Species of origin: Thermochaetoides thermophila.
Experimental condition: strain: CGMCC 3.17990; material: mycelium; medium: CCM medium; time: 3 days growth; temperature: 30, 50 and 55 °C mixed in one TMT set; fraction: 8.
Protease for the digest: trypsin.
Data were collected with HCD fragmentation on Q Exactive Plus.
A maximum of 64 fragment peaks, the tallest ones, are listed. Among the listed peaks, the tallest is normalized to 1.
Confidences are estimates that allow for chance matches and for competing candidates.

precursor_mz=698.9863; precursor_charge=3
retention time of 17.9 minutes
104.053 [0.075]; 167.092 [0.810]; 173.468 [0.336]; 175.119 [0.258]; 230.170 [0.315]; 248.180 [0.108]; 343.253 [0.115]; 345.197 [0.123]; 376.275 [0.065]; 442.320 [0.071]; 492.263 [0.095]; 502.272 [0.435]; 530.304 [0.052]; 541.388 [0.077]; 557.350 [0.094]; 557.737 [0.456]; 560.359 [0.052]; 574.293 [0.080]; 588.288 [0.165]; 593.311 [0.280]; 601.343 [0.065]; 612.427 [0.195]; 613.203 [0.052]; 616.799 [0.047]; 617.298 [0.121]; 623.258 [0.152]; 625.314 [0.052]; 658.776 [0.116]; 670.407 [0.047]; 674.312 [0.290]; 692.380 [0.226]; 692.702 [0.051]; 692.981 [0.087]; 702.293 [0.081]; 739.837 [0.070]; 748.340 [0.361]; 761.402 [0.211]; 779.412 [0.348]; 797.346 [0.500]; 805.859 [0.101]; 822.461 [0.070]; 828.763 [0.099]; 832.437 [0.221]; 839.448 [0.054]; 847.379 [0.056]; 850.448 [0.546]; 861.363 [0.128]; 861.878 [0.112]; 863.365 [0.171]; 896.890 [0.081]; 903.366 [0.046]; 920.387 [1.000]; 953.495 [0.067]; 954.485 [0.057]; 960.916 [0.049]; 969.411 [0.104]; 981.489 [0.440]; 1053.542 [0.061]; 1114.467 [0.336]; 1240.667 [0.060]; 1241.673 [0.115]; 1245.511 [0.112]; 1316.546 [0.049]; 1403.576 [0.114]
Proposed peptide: (+229.16)-DFTVSAMH(+57.02)GDMDQAQR [high]
PTMs: a TMT 6/10/11-plex tag on the N-terminus and carbamidomethylation on H8; Theoretical neutral mass: 2093.9462 Da; Bond coverage: 14 of 15; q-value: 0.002; Residues the ladder does not order: Q13-A14
Identified fragments:
M immonium: 104.053
y(1): 175.119
cleaved tag: 230.170
b(1): 345.197
b(2): 492.263
y(4): 502.272
y(9)²⁺: 557.737
b(8)²⁺: 588.288
b(3): 593.311
b(9)²⁺: 616.799
y(5): 617.298
y(10)²⁺: 623.258
y(11)²⁺: 658.776
b(10)²⁺: 674.312
b(4): 692.380
p-H2O³⁺: 692.981
y(12)²⁺: 702.293
b(11)²⁺: 739.837
y(6): 748.340
b(5)-H2O: 761.402
b(5): 779.412
b(12)²⁺: 797.346
b(6)-H2O: 832.437
b(6): 850.448
y(7): 863.365
b(14)²⁺: 896.890
y(8)-NH3: 903.366
y(8): 920.387
a(7): 953.495
b(15)²⁺: 960.916
b(7): 981.489
y(9): 1114.467
y(10): 1245.511
y(11): 1316.546
y(12): 1403.576